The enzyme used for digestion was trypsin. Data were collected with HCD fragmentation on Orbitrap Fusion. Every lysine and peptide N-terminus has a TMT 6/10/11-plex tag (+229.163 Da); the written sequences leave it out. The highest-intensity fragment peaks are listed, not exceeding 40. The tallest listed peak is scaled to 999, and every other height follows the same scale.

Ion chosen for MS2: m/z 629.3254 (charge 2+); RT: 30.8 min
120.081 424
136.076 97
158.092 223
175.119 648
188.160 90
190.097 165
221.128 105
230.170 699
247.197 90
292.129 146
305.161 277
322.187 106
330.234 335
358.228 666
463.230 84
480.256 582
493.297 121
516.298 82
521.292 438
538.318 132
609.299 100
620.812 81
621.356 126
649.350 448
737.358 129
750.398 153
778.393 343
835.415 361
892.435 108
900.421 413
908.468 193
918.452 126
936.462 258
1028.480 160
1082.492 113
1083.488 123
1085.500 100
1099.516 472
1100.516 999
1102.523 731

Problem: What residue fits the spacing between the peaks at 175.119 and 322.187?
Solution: A difference of 147.068 is observed; it matches phenylalanine (F), residue mass 147.068.

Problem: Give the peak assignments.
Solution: 175.119 -> y1+, 322.187 -> y2+, 480.256 -> y4+, 609.299 -> y5+, 737.358 -> y6+, 900.421 -> y7+, 358.228 -> b1+, 521.292 -> b2+, 649.350 -> b3+, 778.393 -> b4+, 835.415 -> b5+, 936.462 -> b6+, 158.092 -> y1-NH3+, 305.161 -> y2-NH3+, 463.230 -> y4-NH3+, 918.452 -> b6-H2O+, 330.234 -> a1+, 493.297 -> a2+, 621.356 -> a3+, 750.398 -> a4+, 908.468 -> a6+, 620.812 -> p-NH3++, 292.129 -> int. YQ, 120.081 -> Imm-F, 136.076 -> Imm-Y, 230.170 -> intact tag

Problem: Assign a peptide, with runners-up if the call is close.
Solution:
1) QYQEGTFR (99%)

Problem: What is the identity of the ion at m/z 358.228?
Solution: m/z 358.228 corresponds to b1+, i.e. the first residue (Q), charge 1+.

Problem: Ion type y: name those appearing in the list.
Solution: y1, y2, y4, y5, y6 and y7.

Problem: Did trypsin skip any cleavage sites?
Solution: The peptide contains none.

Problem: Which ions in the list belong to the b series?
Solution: b1, b2, b3, b4, b5 and b6.